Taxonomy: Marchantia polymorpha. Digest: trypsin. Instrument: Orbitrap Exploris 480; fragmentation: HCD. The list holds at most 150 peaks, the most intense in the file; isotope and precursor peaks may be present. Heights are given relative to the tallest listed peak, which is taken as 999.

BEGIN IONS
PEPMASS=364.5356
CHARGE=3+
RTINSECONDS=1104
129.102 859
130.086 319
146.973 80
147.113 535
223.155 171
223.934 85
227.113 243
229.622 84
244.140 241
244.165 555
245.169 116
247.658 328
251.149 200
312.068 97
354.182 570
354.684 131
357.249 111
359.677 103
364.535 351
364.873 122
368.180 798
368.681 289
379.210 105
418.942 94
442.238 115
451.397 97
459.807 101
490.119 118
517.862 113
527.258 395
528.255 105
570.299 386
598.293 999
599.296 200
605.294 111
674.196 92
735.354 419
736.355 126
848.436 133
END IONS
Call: SRPEGAHLPK
Probability correct: 0.99
Next best: none
PTMs: none | Molecular formula: C47H78N16O14 | Calculated mass: 1090.5883 Da | Bond coverage: 6 of 9 | Source protein: Ig-like domain-containing protein (MARPO_0023s0068, A0A2R6XCJ3) | Organism: Marchantia polymorpha | Precursor neutral mass: 1090.585 Da | Residues whose order the peaks leave open: S1-R2, P3-G5
Peak assignments: 598.293 b6, 129.102 y1-H2O, 368.180 b7^2+, 244.165 y2, 147.113 y1, 735.354 b7, 527.258 b5, 570.299 a6, 364.535 precursor^3+, 247.658 y4^2+, 130.086 y1-NH3, 368.681 b7^2+ iso1, 227.113 b2-NH3, 244.140 b2, 599.296 b6 iso1, 251.149 int HL, 223.155 int HL-CO, 848.436 b8, 736.355 b7 iso1, 364.873 precursor^3+ iso1, 245.169 y2 iso1, 357.249 y3, 379.210 int GAHL